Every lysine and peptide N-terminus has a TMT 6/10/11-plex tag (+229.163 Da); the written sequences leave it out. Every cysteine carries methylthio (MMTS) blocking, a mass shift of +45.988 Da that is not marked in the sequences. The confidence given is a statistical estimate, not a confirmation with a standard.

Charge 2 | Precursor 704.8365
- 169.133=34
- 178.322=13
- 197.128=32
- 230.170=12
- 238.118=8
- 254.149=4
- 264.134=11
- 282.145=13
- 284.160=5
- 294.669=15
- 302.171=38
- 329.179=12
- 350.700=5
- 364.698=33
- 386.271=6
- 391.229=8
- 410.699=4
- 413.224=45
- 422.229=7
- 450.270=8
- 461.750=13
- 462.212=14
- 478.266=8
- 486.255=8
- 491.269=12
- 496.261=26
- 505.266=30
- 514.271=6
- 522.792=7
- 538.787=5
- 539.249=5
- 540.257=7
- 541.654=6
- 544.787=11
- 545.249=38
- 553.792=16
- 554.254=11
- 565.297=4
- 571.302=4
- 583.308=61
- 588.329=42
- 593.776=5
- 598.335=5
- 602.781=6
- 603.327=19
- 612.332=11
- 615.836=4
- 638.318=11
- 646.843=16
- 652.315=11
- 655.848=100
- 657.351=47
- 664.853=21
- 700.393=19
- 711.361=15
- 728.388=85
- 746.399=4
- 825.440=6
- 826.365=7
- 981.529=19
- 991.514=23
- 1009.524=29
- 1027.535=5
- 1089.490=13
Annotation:
y3+ +PVS 302.171
y5+ +PS 486.255
y6+ +P 583.308
b1+ +R 386.271
b3+ +SD 588.329
b5+ +S[+79.9663]A 826.365
b6++ +P 462.212
b8++ +PS 554.254
b9++ +P 602.781
b10++ +V 652.315
y3-H2O+ 284.160
y6-H2O+ 565.297
b3-NH3+ 571.302
b4-H3PO4+ 657.351
b5-H3PO4+ 728.388
b5-H3PO4++ 364.698
b6-H3PO4+ 825.440
b6-H3PO4++ 413.224
b7-H3PO4++ 461.750
b8-H3PO4+ 1009.524
b8-H2O+ 1089.490
b8-H3PO4++ 505.266
b8-H2O++ 545.249
b9-H3PO4++ 553.792
b9-H2O++ 593.776
b10-H3PO4++ 603.327
p-H3PO4++ 655.848
internal PV-CO 169.133
internal PV 197.128
internal PPS-H2O 264.134
internal PPS 282.145
internal PPSPV 478.266
tag ion 230.170
Sequences that fit:
- RSDS[+79.9663]APPSPVS: 0.99
Elemental formula: C53[13C]4H95N15[15N]O23P; Theoretical neutral mass: 1407.6598 Da; Precursor mass error: -1.0 ppm; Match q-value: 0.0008; Protein's organism: Mus musculus; Termini: one end was not made by the enzyme

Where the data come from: Sample species: Mus musculus. Proteins were digested with trypsin. Instrument | Orbitrap Fusion Lumos.